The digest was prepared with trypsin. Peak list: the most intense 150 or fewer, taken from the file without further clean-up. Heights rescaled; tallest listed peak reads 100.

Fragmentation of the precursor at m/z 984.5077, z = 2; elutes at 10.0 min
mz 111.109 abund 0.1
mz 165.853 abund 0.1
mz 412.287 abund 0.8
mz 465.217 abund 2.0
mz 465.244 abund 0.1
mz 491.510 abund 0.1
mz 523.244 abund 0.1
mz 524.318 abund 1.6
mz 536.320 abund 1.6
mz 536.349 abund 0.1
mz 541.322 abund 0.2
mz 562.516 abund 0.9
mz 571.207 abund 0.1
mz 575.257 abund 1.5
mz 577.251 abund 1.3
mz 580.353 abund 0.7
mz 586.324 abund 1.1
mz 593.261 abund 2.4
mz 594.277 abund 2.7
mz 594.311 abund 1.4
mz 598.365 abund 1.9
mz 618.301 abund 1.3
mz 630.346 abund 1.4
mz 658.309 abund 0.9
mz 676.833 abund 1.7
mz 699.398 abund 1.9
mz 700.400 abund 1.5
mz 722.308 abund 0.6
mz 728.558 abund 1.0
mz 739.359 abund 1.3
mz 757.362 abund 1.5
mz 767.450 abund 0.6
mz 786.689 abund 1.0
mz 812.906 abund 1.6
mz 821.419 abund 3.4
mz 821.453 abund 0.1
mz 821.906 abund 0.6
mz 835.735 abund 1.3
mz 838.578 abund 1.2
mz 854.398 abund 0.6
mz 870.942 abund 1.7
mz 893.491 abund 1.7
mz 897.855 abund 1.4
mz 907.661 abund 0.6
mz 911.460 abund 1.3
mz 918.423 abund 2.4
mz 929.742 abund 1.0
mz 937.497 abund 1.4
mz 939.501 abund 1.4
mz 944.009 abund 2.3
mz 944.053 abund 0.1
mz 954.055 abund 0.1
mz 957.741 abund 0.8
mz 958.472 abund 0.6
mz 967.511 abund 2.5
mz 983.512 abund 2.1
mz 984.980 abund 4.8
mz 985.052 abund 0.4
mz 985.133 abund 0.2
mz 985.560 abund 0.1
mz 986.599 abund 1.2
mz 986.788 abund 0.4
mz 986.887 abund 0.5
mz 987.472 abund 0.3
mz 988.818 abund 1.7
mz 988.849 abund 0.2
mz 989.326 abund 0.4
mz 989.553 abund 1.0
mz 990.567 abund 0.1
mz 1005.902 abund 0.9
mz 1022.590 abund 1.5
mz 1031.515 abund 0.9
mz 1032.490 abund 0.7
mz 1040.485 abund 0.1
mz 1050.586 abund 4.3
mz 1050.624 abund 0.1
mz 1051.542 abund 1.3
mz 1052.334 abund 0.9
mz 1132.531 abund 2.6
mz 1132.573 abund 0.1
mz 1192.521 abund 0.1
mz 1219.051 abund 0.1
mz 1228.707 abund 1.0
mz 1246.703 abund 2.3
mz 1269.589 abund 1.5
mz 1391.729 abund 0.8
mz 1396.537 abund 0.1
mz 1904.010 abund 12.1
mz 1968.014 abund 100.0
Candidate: GGIVLTGTHTLPVEQGNM(+15.99)K (very strong)
Mods: oxidation on M18
Chemical formula: C84H142N24O28S
Explained intensity: 66%
Bonds covered: 12 of 18
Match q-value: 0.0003
Explained peaks: 465.217: y4, 593.261: y5, 722.308: y6, 918.423: y8, 1031.515: y9, 1132.573: y10, 821.419: y15++, 870.942: y16++, 541.322: b6, 598.365: b7, 699.398: b8, 937.497: b10, 1050.586: b11, 1246.703: b13, 911.460: b18++, 658.309: y6-CH4SO, 967.511: y9-CH4SO, 676.833: y12-H2O++, 812.906: y15-NH3++, 1228.707: b13-H2O, 1022.590: a11, 1968.014: prec, 700.400: b8 isotope